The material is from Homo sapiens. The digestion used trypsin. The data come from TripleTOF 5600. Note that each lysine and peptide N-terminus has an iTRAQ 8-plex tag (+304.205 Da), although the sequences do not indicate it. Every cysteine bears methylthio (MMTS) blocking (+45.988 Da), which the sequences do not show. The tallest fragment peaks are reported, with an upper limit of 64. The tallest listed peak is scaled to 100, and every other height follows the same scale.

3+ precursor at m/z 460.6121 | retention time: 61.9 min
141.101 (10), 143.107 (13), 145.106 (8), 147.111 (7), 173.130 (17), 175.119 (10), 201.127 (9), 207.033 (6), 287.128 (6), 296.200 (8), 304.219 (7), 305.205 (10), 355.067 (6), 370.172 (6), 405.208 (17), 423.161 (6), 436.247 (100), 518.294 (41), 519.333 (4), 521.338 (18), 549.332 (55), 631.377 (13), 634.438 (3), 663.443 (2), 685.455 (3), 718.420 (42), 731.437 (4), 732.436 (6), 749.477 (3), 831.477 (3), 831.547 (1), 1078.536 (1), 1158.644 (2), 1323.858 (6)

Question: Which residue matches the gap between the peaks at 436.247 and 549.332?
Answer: The match is leucine or isoleucine (L/I): gap 113.085, residue mass 113.084.

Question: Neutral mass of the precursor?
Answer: Computed: 1378.814 Da. Method: (m/z − 1.00728) × 3.

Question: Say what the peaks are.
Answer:
* 175.119 = y1+
* 405.208 = y3+
* 518.294 = y4+
* 631.377 = y5+
* 718.420 = y6+
* 831.477 = y7+
* 436.247 = b1+
* 549.332 = b2+
* 731.437 = b4-H2O+
* 521.338 = a2+
* 634.438 = a3+

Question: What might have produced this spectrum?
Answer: {"MLISILTER": "firm, 99%"}

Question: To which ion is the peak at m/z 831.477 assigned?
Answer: m/z 831.477 = y7+; the last 7 residues (ISILTER), charge 1+.

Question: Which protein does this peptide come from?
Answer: Annexin A3 (ANXA3, P12429), residues 40 to 48.

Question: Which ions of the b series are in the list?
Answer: b1 and b2.

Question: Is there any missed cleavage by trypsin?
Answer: Zero.